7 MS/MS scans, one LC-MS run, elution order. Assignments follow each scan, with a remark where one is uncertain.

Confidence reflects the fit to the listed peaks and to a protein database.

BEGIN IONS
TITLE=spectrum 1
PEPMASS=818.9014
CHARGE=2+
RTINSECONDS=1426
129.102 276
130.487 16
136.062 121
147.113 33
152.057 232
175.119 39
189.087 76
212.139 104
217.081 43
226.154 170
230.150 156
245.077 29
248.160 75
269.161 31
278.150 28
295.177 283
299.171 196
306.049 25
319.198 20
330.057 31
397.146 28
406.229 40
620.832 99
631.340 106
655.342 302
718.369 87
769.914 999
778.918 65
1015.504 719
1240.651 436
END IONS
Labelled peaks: 147.113 -> y1 +K | 248.160 -> y2 +T | 319.198 -> y3 +A | 406.229 -> y4 +S | 631.340 -> y6 +PQ | 718.369 -> y7 +S | 1015.504 -> y10 +PAE | 1240.651 -> y12 +PK | 620.832 -> y12 2+ | 230.150 -> b2 +TK | 397.146 -> b3 +S(+79.97) | 129.102 -> y1-H2O | 655.342 -> y13-H3PO4 2+ | 212.139 -> b2-H2O | 299.171 -> b3-H3PO4 | 769.914 -> precursor-H3PO4 2+ | 189.087 -> int ES-CO | 217.081 -> int ES | 226.154 -> int PK
ID: TKS(+79.97)PKPAESPQSATK
Confidence in the match: firm
Other possibilities: none close
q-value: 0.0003
Protein: Zinc finger protein 318 (ZNF318, Q5VUA4)
Order not fixed by the main ion series: T1-K2, P4-K5, P6-E8, P10-Q11

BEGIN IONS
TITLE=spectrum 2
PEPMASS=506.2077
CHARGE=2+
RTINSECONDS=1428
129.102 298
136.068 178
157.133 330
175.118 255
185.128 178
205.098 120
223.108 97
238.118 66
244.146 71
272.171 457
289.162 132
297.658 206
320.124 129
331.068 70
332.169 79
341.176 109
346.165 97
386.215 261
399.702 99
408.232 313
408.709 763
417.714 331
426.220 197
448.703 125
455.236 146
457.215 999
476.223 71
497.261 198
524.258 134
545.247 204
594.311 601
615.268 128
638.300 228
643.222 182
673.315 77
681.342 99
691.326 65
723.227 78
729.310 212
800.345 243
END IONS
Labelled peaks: 175.118 -> y1 +R | 289.162 -> y2 +N | 426.220 -> y3 +H | 497.261 -> y4 +A | 594.311 -> y5 +P | 297.658 -> y5 2+ | 681.342 -> y6 +S | 341.176 -> y6 2+ | 331.068 -> b2 +S(+79.97)Y | 332.169 -> y6-H2O 2+ | 320.124 -> b3-H3PO4 | 457.215 -> precursor-H3PO4 2+
ID: S(+79.97)YSPAHNR
Confidence in the match: good
Other possibilities: SY(+79.97)SPAHNR (speculative)
These differ only in where the modification sits.
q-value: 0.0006
Protein: Thyroid hormone receptor-associated protein 3 (THRAP3, Q9Y2W1)
Order not fixed by the main ion series: S1-Y2

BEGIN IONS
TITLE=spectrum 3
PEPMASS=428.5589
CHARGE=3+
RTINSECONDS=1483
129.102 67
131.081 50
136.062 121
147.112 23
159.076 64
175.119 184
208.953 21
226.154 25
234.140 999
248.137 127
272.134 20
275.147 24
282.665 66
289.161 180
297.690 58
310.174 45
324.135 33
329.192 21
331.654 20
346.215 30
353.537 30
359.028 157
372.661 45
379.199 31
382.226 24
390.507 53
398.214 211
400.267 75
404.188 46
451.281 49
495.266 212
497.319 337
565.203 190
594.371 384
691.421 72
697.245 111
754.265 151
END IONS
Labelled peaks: 175.119 -> y1 +R | 400.267 -> y3 +PK | 497.319 -> y4 +P | 594.371 -> y5 +P | 297.690 -> y5 2+ | 691.421 -> y6 +P | 346.215 -> y6 2+ | 329.192 -> b3 +RTA | 398.214 -> b4-H3PO4 | 495.266 -> b5-H3PO4 | 248.137 -> b5-H3PO4 2+
ID: RTAS(+79.97)PPPPPKR
Confidence in the match: firm
Other possibilities: none close
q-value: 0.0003
Protein: Serine/arginine repetitive matrix protein 1 (SRRM1, Q8IYB3)
Order not fixed by the main ion series: R1-A3, S4-P5, P9-K10

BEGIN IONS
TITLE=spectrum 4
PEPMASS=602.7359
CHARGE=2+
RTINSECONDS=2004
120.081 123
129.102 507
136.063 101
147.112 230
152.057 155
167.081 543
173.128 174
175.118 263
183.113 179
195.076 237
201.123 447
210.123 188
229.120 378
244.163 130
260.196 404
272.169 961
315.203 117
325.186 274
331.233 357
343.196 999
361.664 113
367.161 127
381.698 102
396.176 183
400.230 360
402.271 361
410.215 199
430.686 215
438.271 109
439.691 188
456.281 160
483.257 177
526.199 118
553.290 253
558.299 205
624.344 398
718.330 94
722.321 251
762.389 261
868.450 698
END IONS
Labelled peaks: 175.118 -> y1 +R | 272.169 -> y2 +P | 526.199 -> y4 +SS(+79.97) | 722.321 -> y6 +PV | 361.664 -> y6 2+ | 229.120 -> b2 +LD | 624.344 -> y6-H3PO4 | 396.176 -> y7-H3PO4 2+ | 439.691 -> y8-H3PO4 2+ | 201.123 -> a2
ID: LDSS(+79.97)PVSS(+79.97)PR
Confidence in the match: good
Other possibilities: LDSS(+79.97)PVS(+79.97)SPR (speculative)
These differ only in where the modification sits.
Protein: Zinc finger C3H1 domain-containing protein (ZFC3H1, O60293)
Order not fixed by the main ion series: L1-D2, S3-S4, P5-V6, S7-S8

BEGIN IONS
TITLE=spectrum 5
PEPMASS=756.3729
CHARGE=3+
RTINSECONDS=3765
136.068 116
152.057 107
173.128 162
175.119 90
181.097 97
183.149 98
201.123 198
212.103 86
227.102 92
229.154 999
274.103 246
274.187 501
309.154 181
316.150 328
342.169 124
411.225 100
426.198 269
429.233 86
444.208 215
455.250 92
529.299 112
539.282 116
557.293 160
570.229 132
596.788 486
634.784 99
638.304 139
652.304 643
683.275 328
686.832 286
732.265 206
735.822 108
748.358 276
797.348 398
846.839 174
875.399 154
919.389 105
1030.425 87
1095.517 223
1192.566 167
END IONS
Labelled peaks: 175.119 -> y1 +R | 274.187 -> y2 +V | 1095.517 -> y9 | 1192.566 -> y10 +P | 596.788 -> y10 2+ | 735.822 -> y12 2+ +PT(+79.97) | 201.123 -> b2 +SL | 316.150 -> b3 +D | 429.233 -> b4 +L | 638.304 -> y11-H3PO4 2+ | 686.832 -> y12-H3PO4 2+ | 411.225 -> b4-H2O | 173.128 -> a2
ID: SLDLLAALPT(+79.97)PPHNQTEDVR
Confidence in the match: good
Other possibilities: none close
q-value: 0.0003
Protein: Histone-lysine N-methyltransferase 2D (KMT2D, O14686)
Order not fixed by the main ion series: S1-L2, L5-L8, P9-T10, P12-D18

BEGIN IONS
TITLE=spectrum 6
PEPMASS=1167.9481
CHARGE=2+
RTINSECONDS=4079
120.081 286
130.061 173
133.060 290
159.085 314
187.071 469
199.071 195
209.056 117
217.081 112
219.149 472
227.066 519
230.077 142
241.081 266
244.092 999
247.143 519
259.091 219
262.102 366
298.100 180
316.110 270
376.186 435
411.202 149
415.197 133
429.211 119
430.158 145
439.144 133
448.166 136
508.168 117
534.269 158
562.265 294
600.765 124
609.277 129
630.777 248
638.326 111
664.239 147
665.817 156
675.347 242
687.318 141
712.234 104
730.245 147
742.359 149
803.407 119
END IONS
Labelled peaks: 133.060 -> y1 +N | 262.102 -> y2 +E | 448.166 -> y4 +GE | 664.239 -> y6 +SE | 247.143 -> b2 +FV | 376.186 -> b3 +E | 562.265 -> b4 +W | 675.347 -> b5 +L | 803.407 -> b6 +Q | 244.092 -> y2-H2O | 430.158 -> y4-H2O | 219.149 -> a2 | 534.269 -> a4 | 187.071 -> int EG | 199.071 -> int ES-H2O | 217.081 -> int ES | 241.081 -> int EE-H2O | 259.091 -> int EE | 298.100 -> int EGE-H2O | 316.110 -> int EGE | 411.202 -> int EWL-H2O | 415.197 -> int VEW | 429.211 -> int EWL | 120.081 -> F immonium
ID: FVEWLQNAEEES(+79.97)ESEGEEN
Confidence in the match: good
Other possibilities: FVEWLQNAEEESES(+79.97)EGEEN (speculative)
These differ only in where the modification sits.
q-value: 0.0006
Protein: eIF5-mimic protein 1 (BZW2, Q9Y6E2)
Order not fixed by the main ion series: F1-V2, N7-E13, S14-E15, G16-E17

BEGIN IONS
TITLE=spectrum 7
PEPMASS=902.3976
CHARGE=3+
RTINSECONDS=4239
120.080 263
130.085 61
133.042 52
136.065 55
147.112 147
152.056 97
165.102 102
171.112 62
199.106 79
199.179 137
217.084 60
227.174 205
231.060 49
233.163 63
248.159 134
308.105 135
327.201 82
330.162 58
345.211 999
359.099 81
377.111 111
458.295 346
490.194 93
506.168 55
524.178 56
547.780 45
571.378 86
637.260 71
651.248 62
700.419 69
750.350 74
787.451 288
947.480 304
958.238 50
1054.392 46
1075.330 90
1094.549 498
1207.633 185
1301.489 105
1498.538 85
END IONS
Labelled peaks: 147.112 -> y1 +K | 248.159 -> y2 +T | 345.211 -> y3 +P | 458.295 -> y4 +L | 571.378 -> y5 +I | 700.419 -> y6 +E | 787.451 -> y7 +S | 947.480 -> y8 +C(+57.02) | 1094.549 -> y9 +F | 547.780 -> y9 2+ | 1207.633 -> y10 +I | 227.174 -> b2 +II | 1054.392 -> b9 | 1498.538 -> b13 | 130.085 -> y1-NH3 | 327.201 -> y3-H2O | 1301.489 -> b12-H3PO4 | 199.179 -> a2 | 171.112 -> int PT-CO | 199.106 -> int PT | 231.060 -> int DD | 308.105 -> int FC(+57.02) | 330.162 -> int SEI | 359.099 -> int C(+57.02)SE-H2O | 377.111 -> int C(+57.02)SE | 490.194 -> int C(+57.02)SEI | 524.178 -> int FC(+57.02)SE | 120.080 -> F immonium | 133.042 -> C(cam) immonium
ID: IIVTDS(+79.97)DDDDDDVIFC(+57.02)SEILPTK
Confidence in the match: tentative
Other possibilities: IIVT(+79.97)DSDDDDDDVIFC(+57.02)SEILPTK (tentative)
These differ only in where the modification sits.
Protein: Transcriptional regulator Kaiso (ZBTB33, Q86T24)

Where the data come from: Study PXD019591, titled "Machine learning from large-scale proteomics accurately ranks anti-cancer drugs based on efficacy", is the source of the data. Sample from Homo sapiens. Proteins were digested with trypsin. For these measurements the instrument was Q Exactive Plus.